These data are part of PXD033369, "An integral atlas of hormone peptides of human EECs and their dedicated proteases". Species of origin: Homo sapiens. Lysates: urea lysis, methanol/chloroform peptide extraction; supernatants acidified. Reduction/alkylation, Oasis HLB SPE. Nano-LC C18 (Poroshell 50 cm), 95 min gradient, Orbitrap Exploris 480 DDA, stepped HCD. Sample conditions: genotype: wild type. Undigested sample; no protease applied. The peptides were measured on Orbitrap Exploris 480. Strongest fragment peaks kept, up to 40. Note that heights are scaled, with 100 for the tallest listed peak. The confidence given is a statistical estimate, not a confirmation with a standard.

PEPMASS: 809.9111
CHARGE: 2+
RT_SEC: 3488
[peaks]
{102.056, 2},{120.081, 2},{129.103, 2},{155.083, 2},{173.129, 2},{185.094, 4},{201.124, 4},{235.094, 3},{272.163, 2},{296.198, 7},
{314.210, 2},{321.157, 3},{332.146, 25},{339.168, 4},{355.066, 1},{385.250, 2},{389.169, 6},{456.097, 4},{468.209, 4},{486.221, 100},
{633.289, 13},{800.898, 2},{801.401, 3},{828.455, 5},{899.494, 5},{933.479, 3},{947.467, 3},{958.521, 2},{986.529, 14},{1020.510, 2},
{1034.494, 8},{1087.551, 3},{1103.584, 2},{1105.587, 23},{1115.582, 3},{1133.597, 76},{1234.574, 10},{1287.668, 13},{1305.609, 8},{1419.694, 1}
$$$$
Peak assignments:
235.094: y2
332.146: y3
389.169: y4
486.221: y5
633.289: y6
947.467: y9
1034.494: y10
1234.574: y12
1305.609: y13
201.124: b2
314.210: b3
828.455: b8
899.494: b9
986.529: b10
1133.597: b11
1287.668: b13
468.209: y5-H2O
296.198: b3-H2O
1115.582: b11-H2O
173.129: a2
800.898: prec-H2O(2+)
801.401: prec-NH3(2+)
155.083: int PG
185.094: int PS
272.163: int SLA
339.168: int PGPS
102.056: Imm-E
120.081: Imm-F
Sequence: LSLAEASRASFPGPSE [99%]
Modifications: none | Chemical formula: C70H111N19O25 | Theoretical neutral mass: 1617.7999 Da | Error: +4.8 ppm | Bond coverage: 12 of 15 | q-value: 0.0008 | Protein match: Growth/differentiation factor 15 (GDF15, Q99988) | Location: 30-45 | Observed mass: 1617.808 Da | Order not shown by the fragments: L1-S2, E5-A6, S15-E16